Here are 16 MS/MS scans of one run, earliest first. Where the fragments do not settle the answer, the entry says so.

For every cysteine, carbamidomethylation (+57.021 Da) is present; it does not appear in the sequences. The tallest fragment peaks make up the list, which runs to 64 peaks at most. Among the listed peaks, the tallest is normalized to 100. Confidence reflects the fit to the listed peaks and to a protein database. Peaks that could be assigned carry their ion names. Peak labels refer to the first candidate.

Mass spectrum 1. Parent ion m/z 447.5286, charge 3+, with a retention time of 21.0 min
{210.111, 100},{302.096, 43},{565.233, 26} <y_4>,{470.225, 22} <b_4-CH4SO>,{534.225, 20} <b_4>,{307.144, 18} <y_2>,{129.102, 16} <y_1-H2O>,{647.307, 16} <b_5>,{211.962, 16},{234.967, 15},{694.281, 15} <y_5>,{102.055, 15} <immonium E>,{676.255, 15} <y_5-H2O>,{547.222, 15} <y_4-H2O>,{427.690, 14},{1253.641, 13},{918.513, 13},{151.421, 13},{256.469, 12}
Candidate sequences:
  KEEM(+15.99)IEEECK: good, 90%
Chemical formula: C53H89N13O23S2
Intensity explained: 42%
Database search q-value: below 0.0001

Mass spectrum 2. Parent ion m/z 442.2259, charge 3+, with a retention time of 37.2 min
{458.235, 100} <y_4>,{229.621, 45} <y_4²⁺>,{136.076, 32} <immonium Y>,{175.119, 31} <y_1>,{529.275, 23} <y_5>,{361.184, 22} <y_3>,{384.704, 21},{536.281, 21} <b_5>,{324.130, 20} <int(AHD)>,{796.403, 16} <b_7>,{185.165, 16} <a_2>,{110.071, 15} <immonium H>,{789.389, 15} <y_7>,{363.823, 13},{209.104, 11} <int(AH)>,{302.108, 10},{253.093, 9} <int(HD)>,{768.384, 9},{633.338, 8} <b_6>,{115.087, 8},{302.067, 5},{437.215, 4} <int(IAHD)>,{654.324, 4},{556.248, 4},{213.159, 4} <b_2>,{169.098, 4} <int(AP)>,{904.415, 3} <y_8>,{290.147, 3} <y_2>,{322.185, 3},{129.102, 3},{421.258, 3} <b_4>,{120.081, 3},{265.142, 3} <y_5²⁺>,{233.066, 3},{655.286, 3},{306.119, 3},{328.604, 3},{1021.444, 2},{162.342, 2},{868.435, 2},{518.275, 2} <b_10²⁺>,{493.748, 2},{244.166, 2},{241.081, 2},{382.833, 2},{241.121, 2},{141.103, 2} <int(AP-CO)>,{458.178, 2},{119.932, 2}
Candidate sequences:
  VIAHDPYAPADR: firm, 99%
Chemical formula: C59H89N17O18
Intensity explained: 78%
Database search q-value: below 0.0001

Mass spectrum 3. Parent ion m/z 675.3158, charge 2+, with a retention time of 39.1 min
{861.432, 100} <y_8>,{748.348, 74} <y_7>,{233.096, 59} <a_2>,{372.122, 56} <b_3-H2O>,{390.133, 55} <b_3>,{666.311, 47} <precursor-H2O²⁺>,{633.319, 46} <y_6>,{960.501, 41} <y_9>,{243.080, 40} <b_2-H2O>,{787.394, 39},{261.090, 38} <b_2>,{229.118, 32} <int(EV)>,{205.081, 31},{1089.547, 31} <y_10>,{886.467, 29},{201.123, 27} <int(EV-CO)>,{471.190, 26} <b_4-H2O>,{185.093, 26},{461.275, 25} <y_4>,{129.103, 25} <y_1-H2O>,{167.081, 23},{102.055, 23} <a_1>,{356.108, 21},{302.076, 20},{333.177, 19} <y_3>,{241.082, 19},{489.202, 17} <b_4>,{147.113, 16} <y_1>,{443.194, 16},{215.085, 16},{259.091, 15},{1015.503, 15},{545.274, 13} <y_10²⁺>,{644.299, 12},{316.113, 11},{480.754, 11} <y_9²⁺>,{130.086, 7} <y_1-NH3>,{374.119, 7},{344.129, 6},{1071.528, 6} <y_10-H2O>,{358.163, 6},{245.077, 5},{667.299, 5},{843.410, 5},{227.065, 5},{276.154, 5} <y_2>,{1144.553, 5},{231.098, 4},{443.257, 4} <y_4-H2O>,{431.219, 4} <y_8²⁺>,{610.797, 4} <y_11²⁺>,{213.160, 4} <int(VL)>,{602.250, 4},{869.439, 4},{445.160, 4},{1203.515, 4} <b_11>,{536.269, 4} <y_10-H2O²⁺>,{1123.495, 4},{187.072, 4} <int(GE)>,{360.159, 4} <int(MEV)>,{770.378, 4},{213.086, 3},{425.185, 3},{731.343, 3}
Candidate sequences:
  EMEVLDGDKGEK: firm, 99%
Chemical formula: C55H92N14O23S
Intensity explained: 70%
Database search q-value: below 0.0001

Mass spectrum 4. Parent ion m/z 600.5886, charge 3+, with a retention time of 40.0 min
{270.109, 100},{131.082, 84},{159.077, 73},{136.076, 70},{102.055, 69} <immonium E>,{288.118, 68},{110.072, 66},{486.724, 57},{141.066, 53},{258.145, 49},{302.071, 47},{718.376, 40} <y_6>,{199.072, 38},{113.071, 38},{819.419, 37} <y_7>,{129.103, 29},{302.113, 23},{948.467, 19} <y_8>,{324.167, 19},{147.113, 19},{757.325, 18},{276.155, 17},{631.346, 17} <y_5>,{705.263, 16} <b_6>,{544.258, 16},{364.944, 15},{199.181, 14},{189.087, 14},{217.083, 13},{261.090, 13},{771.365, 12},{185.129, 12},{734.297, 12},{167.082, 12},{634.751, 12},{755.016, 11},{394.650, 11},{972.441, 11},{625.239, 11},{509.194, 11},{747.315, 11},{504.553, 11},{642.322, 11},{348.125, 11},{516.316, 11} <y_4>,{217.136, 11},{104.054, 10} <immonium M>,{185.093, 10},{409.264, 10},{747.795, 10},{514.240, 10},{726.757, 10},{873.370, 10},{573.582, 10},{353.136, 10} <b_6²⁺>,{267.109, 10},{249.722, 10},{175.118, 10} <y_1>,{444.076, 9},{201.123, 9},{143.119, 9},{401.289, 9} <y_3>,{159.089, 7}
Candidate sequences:
  RGDDM(+15.99)NM(+15.99)ETSDDLIR: good, 90%
Chemical formula: C68H114N22O31S2
Intensity explained: 16%
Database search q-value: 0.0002

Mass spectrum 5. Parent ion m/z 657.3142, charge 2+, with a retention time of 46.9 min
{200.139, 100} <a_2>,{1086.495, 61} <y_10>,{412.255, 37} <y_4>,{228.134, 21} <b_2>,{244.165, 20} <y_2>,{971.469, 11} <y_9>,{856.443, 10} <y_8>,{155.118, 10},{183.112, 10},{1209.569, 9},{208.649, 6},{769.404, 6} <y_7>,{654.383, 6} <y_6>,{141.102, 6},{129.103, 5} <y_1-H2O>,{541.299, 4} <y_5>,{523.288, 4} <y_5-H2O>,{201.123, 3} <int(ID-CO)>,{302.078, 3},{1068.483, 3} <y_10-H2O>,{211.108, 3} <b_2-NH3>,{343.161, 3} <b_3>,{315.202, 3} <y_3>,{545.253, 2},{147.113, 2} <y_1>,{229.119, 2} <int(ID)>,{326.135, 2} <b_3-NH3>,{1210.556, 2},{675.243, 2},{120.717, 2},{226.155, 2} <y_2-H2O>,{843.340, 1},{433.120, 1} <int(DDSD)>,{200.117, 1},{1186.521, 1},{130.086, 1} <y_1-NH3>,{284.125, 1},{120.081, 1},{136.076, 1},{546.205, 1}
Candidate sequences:
  NIDDSDLEPAPK: firm, 99%
Chemical formula: C55H88N14O23
Intensity explained: 83%
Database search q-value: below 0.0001

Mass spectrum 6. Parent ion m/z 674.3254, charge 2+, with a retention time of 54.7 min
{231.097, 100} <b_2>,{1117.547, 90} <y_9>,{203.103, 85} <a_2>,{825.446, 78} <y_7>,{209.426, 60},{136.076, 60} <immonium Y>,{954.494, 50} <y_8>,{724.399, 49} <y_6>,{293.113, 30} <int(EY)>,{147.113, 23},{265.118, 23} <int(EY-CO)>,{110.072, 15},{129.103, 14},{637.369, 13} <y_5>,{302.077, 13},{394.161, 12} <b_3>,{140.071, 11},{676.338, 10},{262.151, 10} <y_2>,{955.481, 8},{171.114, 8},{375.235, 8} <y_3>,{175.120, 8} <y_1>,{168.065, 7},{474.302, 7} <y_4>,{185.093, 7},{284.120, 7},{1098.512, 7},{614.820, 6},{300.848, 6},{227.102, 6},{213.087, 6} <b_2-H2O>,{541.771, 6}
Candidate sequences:
  TEYETSYVISR: firm, 99%
Chemical formula: C59H90N14O22
Intensity explained: 75%
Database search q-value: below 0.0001

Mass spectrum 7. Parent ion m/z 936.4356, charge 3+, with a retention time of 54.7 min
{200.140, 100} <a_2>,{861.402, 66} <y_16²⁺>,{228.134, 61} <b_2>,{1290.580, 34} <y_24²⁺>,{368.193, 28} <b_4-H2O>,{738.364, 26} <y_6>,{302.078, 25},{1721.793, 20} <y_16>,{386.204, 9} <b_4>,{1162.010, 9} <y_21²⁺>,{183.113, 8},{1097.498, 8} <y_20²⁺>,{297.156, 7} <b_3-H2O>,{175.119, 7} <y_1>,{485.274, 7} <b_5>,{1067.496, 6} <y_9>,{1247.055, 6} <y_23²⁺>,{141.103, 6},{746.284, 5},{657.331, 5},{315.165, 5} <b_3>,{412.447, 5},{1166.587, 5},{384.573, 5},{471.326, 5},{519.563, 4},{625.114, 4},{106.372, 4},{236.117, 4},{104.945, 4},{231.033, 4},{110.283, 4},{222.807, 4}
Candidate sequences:
  NISAVEDDEIPTGNGEVSNQPSQNHR: good, 90%
Chemical formula: C113H179N37O47
Intensity explained: 80%
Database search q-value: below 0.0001

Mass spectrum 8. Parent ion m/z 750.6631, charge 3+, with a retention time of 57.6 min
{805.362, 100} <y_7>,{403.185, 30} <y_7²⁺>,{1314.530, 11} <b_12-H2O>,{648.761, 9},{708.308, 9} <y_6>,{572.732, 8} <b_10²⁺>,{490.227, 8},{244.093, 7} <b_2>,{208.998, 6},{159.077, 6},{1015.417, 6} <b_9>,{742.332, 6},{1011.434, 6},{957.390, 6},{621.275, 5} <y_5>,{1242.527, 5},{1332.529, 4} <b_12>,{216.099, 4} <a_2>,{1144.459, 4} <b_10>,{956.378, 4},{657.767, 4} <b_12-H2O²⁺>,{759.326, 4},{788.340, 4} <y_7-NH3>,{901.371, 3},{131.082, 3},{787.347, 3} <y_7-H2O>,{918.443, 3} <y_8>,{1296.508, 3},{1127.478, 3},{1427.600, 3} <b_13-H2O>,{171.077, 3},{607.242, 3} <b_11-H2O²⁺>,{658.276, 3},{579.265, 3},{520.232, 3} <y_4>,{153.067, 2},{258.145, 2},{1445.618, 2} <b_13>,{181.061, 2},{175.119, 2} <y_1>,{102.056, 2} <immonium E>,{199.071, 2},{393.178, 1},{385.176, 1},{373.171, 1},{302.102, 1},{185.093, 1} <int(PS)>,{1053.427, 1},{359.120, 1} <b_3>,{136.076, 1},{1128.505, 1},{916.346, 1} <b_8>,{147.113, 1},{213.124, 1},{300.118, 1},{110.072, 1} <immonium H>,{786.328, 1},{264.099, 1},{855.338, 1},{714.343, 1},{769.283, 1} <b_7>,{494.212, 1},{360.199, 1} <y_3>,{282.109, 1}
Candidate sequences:
  NEDGTDHFVESTIPSTCANR: firm, 99%
Chemical formula: C91H140N28O37S
Intensity explained: 67%
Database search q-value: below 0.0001
Probably mixed in: SAVDGLTEM(+15.99)SESEK, charge 2, m/z 749.83; its peaks: y_1 147.11, b_2 159.08, b_3 258.15, b_4 373.17, y_5 579.27, y_7 855.34

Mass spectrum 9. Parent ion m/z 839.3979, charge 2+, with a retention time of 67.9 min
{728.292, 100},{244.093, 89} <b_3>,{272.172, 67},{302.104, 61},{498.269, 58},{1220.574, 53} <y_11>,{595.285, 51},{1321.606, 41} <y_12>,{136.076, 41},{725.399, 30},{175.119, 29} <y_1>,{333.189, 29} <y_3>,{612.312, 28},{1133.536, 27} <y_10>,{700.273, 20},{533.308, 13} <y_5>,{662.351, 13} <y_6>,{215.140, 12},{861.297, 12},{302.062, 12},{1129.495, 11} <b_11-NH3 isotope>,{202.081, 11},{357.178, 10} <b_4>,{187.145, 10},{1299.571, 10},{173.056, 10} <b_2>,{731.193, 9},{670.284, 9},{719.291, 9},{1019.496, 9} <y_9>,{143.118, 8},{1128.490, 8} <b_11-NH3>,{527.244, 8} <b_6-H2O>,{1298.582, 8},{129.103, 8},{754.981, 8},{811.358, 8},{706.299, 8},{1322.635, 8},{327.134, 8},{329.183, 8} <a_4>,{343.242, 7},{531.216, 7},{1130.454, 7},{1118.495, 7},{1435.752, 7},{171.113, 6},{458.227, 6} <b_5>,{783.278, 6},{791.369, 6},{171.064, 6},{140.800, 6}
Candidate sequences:
  DGALTSNDELESISAR: firm, 99%
Chemical formula: C67H112N20O30
Intensity explained: 35%
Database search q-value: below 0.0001

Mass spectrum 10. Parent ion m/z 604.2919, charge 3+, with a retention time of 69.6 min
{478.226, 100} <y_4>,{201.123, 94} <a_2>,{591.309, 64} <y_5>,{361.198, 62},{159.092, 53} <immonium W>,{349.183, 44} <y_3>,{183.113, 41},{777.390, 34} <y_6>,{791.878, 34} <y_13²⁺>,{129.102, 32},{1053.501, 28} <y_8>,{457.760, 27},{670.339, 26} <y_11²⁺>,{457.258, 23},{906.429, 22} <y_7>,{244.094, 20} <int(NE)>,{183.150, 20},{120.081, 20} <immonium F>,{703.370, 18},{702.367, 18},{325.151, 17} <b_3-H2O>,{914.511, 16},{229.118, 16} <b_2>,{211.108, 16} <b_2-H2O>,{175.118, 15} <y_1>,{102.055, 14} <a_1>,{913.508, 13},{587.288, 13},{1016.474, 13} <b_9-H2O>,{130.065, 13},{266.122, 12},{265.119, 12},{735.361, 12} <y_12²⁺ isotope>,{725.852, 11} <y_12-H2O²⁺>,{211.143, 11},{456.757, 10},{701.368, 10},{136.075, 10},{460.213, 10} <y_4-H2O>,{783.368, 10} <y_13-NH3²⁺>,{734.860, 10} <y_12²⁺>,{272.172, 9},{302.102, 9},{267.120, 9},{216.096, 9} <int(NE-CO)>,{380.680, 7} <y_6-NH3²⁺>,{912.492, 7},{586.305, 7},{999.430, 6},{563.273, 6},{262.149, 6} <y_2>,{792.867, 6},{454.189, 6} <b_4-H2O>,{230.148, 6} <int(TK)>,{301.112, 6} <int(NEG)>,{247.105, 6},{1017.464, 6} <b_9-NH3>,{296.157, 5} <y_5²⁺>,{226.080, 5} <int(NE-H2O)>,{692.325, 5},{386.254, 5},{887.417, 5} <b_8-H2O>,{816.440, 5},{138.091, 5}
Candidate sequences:
  EVNEGTKFEWLESSR: firm, 99%
Chemical formula: C79H119N21O28
Intensity explained: 62%
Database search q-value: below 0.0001

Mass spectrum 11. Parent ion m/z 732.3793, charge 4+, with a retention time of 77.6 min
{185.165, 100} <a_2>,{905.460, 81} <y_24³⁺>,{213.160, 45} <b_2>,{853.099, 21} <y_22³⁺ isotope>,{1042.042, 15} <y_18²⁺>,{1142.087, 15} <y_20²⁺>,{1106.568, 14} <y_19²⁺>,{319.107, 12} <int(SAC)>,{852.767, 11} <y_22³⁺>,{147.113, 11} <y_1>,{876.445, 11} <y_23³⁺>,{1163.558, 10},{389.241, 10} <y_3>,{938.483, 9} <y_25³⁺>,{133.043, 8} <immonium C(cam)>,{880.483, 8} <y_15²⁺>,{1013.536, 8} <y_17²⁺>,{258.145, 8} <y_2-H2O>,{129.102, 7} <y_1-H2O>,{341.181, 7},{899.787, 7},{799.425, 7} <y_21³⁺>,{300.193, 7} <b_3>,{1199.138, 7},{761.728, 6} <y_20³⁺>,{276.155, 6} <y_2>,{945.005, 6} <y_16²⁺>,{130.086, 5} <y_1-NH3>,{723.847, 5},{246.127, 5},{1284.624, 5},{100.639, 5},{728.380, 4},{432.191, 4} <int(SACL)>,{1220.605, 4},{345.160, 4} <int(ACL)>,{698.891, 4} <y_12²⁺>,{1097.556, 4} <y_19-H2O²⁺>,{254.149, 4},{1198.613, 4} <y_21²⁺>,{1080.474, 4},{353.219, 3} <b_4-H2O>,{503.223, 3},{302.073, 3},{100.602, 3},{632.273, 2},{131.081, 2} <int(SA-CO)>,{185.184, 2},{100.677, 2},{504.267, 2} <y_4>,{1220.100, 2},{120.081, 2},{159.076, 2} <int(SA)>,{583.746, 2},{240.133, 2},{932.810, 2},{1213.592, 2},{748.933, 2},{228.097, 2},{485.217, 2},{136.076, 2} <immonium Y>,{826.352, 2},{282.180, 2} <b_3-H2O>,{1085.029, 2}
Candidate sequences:
  IVSACLAEGHETYVLQRPEIGVDIEK: firm, 99%
Chemical formula: C128H208N34O42S
Intensity explained: 82%
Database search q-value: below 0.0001

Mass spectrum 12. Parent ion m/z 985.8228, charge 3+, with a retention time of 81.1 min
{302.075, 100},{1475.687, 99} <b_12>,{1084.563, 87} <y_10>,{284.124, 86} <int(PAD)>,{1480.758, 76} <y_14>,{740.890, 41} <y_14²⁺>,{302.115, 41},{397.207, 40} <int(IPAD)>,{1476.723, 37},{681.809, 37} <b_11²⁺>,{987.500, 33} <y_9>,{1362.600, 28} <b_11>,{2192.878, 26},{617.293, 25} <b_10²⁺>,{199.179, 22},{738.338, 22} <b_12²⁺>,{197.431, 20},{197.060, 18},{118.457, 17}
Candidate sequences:
  RHLESFNFDSEIPADLPVTSSSHELK: tentative, 60%

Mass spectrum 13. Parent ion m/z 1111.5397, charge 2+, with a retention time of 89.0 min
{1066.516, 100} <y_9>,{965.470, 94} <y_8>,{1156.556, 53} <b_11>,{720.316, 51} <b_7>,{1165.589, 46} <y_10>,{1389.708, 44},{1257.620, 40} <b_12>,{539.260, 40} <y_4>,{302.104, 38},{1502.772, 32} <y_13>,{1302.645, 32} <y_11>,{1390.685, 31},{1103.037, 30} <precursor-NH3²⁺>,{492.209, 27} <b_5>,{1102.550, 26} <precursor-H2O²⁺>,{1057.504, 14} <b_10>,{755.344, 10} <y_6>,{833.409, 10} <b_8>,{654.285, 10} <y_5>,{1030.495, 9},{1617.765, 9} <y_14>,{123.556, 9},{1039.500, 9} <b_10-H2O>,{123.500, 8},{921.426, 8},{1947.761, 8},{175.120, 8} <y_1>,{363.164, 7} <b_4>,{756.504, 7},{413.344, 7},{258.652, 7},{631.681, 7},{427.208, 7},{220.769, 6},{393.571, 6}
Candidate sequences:
  TGGFELDISHVTPLTDNYSR: firm, 99%
Chemical formula: C97H148N26O34
Intensity explained: 76%
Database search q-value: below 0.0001

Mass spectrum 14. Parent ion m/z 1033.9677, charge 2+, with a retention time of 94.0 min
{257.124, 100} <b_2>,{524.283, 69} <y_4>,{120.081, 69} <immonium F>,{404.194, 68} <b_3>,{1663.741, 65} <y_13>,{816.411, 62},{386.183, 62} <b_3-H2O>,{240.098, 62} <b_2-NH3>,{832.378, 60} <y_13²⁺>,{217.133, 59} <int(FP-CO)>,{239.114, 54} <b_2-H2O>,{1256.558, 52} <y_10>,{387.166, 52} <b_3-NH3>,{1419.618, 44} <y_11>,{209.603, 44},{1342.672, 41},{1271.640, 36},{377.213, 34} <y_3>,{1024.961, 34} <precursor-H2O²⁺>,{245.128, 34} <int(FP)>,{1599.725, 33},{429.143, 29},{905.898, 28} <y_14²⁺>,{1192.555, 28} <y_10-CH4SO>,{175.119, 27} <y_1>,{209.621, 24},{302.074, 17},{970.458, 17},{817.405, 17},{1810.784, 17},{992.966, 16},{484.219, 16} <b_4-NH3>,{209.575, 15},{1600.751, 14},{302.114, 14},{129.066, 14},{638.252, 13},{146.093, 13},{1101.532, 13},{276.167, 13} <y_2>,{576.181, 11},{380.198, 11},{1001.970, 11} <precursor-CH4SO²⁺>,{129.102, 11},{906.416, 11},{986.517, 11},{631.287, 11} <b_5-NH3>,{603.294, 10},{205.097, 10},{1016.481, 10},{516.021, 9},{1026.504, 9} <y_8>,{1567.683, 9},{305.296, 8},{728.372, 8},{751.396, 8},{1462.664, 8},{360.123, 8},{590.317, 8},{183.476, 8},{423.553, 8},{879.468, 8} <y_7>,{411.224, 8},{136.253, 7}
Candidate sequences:
  QQFPFYDDM(+15.99)QNIFTTR: firm, 99%
Chemical formula: C93H131N23O29S
Intensity explained: 63%
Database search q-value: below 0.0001

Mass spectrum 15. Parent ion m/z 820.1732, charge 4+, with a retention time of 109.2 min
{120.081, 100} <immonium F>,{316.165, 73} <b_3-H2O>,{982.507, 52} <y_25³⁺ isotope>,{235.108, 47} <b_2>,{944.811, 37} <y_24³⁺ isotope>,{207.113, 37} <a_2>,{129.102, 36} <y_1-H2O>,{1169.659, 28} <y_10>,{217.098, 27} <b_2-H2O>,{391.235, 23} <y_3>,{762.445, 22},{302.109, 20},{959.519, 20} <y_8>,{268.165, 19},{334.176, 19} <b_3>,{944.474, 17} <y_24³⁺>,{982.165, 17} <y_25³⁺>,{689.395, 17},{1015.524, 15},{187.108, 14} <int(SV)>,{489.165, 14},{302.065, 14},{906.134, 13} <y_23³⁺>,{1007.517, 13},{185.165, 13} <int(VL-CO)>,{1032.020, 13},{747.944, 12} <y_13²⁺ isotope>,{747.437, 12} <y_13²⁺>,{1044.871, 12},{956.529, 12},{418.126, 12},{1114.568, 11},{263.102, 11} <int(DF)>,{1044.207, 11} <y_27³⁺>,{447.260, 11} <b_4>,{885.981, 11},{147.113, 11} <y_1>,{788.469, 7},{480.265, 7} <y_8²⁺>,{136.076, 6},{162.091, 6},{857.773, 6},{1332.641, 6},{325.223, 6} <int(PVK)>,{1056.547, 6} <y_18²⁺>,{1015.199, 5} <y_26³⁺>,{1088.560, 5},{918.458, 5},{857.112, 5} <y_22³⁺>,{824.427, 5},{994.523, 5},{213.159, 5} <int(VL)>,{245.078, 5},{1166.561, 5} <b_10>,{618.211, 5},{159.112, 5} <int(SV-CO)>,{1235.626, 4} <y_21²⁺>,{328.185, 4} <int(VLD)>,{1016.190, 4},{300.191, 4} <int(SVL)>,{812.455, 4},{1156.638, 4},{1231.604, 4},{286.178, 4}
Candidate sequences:
  FSVLDFVDKDVNEM(+15.99)EPVKPLPLEQTPFK: good, 90%
Chemical formula: C151H233N33O46S
Intensity explained: 71%
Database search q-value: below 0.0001

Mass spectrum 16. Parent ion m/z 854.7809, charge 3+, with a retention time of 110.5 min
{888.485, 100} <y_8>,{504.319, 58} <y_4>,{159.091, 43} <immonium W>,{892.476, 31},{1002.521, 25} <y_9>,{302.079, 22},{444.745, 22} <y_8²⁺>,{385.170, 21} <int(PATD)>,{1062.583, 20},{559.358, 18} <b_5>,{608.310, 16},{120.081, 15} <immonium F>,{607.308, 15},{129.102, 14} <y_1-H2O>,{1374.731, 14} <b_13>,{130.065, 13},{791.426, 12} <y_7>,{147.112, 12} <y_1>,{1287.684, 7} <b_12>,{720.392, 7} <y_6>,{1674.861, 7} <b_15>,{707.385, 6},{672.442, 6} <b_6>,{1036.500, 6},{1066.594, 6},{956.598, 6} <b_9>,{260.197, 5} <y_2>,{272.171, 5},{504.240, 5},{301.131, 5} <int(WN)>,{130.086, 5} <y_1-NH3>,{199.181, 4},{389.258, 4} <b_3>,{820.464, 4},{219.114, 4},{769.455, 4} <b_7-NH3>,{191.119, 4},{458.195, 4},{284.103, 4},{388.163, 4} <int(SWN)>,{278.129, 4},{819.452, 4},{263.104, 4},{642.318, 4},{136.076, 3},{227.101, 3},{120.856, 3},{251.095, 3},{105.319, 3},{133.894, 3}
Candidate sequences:
  KFIGILNGIDTDSWNPATDPFLK: firm, 99%
Chemical formula: C119H180N28O35
Intensity explained: 67%
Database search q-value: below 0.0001

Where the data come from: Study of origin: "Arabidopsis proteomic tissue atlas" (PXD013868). Sample species: Arabidopsis thaliana. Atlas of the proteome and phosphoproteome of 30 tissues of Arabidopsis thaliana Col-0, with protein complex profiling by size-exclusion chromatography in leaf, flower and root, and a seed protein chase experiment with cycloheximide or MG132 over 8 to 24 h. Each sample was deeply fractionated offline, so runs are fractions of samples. Sample details: strain: Columbia-0; genotype: wild type. Proteins were digested with trypsin. Spectra were acquired by HCD fragmentation; the instrument was Q Exactive HF.